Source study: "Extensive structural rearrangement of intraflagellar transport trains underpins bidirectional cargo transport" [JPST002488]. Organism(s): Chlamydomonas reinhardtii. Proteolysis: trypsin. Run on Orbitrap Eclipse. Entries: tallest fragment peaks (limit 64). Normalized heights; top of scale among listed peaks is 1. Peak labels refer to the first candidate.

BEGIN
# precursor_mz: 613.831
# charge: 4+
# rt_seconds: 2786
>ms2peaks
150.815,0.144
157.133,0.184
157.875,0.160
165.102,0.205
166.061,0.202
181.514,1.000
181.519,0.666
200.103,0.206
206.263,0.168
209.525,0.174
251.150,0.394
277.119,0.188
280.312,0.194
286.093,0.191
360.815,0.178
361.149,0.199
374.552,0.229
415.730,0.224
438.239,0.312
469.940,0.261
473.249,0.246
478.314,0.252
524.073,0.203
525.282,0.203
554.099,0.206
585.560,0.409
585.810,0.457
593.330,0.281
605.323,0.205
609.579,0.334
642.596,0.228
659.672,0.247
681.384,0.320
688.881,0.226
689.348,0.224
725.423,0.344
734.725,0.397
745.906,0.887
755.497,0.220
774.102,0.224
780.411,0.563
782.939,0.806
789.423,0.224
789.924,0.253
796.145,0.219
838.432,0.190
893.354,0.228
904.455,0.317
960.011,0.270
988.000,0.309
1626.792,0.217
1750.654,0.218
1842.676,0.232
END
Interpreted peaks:
593.330  y5+
681.384  y12++
745.906  y13++
789.423  y14++
988.000  y18++
734.725  y20+++
780.411  y21+++
585.560  y21++++
251.150  b2+
478.314  b4+
438.239  b8++
473.249  b9-NH3++
609.579  parent-NH3++++
585.810  y21++++ M+1
789.924  y14++ M+1
Possible identities:
* IHKVPANDSEALRSPLMGLFEK (confidence 0.90)
PTMs: none
Monoisotopic mass: 2451.2944 Da
Share of listed intensity explained: 36%
Source protein: Guanosine nucleotide diphosphate dissociation inhibitor (CHLRE_09g388467v5, A8J146)
Taxon: Chlamydomonas reinhardtii
Measured neutral mass: 2451.295 Da
Residues whose order the peaks leave open: K3-V4, P5-D8, A11-M17, G18-K22